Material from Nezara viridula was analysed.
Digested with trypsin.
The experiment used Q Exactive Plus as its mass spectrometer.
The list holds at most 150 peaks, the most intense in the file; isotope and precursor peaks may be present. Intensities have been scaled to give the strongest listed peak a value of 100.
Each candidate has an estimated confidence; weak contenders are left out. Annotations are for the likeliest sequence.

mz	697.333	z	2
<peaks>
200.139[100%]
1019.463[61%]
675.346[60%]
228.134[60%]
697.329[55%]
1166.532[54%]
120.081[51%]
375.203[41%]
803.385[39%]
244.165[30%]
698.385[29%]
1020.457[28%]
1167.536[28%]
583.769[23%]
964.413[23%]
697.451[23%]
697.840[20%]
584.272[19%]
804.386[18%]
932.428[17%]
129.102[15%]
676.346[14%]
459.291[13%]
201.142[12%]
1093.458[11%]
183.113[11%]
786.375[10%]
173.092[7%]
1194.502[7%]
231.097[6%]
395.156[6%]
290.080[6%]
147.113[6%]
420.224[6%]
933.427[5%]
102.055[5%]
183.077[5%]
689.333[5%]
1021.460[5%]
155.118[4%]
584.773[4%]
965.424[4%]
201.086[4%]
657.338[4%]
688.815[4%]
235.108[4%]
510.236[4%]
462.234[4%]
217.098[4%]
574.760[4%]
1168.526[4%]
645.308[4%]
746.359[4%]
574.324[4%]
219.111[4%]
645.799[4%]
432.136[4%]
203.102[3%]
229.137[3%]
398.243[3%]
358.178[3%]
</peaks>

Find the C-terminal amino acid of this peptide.
Residue: lysine (K).

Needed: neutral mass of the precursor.
From (m/z − 1.00728) × 2 we get 1392.651 Da.

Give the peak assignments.
immonium E: 102.055
immonium F: 120.081
y1-H2O: 129.102
y1: 147.113
a2: 200.139
a2 isotope: 201.142
internal-FS-H2O: 217.098
b2: 228.134
b2 isotope: 229.137
internal-FS: 235.108
y2: 244.165
b3-NH3: 358.178
b3: 375.203
y4: 459.291
b4: 462.234
y10++: 510.236
y5: 574.324
y11-H2O++: 574.760
y11++: 583.769
y11++ isotope: 584.272
y11++ 2nd isotope: 584.773
prec-NH3++: 688.815
prec++: 697.329
y7: 746.359
y8: 803.385
y8 isotope: 804.386
y9: 932.428
y9 isotope: 933.427
y10: 1019.463
y11: 1166.532
y11 isotope: 1167.536

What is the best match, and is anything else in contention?
* NLFSEGGDDSKPK: 99%

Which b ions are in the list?
b2, b3 and b4.

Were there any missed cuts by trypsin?
Missed cleavages: none.

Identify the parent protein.
Rab proteins geranylgeranyltransferase component A (NEZAVI_LOCUS7617, A0A9P0H9H1), residues 418 to 430.

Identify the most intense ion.
At m/z 200.139 the ion is a2, which denotes the first 2 residues (NL), charge 1+, minus CO.